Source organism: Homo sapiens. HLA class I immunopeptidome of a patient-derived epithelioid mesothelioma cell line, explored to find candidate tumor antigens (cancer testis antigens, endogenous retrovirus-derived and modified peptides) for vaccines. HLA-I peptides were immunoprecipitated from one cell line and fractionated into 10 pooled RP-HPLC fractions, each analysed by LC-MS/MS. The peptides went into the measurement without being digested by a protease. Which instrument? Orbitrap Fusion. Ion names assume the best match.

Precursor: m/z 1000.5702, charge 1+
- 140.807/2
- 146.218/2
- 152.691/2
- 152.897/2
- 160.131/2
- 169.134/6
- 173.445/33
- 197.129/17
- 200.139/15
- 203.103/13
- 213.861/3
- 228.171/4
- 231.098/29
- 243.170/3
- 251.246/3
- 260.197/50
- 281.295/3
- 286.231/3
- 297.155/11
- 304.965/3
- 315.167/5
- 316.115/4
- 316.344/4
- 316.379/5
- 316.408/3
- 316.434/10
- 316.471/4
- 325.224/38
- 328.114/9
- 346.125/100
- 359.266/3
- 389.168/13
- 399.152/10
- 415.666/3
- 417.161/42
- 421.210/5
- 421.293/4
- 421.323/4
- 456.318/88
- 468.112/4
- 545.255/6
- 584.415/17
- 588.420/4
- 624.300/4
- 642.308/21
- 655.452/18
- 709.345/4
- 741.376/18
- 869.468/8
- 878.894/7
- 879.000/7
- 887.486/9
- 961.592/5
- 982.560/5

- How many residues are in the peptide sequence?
  A total of 9 residues.

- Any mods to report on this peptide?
  None.

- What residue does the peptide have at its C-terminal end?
  Leucine or isoleucine, symbol L/I.

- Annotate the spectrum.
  {"260.197": "y2+", "359.266": "y3+", "456.318": "y4+", "584.415": "y5+", "655.452": "y6+", "231.098": "b2+", "346.125": "b3+", "417.161": "b4+", "545.255": "b5+", "642.308": "b6+", "741.376": "b7+", "869.468": "b8+", "399.152": "b4-H2O+", "624.300": "b6-H2O+", "203.103": "a2+", "389.168": "a4+", "982.560": "prec-H2O+", "169.134": "internal PV-CO", "197.129": "internal PV", "200.139": "internal AK", "228.171": "internal VK", "315.167": "internal DAK", "316.115": "internal EDA", "325.224": "internal KPV"}

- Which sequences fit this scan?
  TEDAKPVKI
Probability correct: 99%

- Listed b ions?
  b2, b3, b4, b5, b6, b7 and b8.

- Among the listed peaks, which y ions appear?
  y2, y3, y4, y5 and y6.

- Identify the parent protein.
  STAGA complex 65 subunit gamma (SUPT7L, O94864), residues 267 to 275.